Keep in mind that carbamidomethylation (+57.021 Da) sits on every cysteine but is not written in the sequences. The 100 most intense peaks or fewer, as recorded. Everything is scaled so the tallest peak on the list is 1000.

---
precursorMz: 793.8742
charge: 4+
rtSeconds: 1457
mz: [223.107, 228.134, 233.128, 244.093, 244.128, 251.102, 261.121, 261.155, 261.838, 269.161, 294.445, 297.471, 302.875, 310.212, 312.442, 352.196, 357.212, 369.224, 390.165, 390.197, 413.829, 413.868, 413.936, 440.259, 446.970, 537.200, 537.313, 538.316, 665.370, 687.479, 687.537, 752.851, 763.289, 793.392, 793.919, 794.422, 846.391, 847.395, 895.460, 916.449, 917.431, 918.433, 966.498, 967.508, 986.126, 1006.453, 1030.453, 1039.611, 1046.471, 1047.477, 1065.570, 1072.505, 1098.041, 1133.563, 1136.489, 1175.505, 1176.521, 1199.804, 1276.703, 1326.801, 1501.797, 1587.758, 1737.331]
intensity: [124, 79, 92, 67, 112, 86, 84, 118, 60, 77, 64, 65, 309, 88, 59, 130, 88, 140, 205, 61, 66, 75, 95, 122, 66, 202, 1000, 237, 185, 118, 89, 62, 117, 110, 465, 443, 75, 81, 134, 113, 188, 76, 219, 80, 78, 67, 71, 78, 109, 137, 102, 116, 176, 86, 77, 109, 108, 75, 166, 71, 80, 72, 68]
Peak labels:
369.22 → y3
440.26 → y4
537.31 → y5
269.16 → y5^2+
665.37 → y6
895.46 → y8
966.50 → y9
1065.57 → y10
1501.80 → y14
1006.45 → b10
352.20 → y3-17
310.21 → internal PIV
390.17 → internal EPY
537.20 → internal PYEM[+15.9949]
538.32 → y5 M+1
967.51 → y9 M+1
Suggested sequence: VSAENEYGVGEPYEM[+15.9949]PEPIVATEQPAPPR
Estimated confidence: 90%
PTMs: oxidation on M15; Chemical formula: C139H210N34O49S; Intensity explained: 37%; Cleavages seen: 9 of 28; Protein match: Titin (Ttn, A2ASS6); Residues: 30311-30339; Taxon: Mus musculus; Precursor neutral mass: 3171.468 Da
Apparently also in the isolation window: LASYLDKVQALEEANNDLENK, 3+, precursor 793.07. Ions: y2 261.16, y3 390.20, y7 846.39, y8 917.43, y9 1046.47

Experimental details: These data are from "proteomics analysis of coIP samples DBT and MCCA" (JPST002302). Sample from Mus musculus. The sample: treatment: anti-MCCA antibody pull-down. Enzyme used for proteolysis: trypsin. How were the spectra acquired? On Q Exactive, using HCD.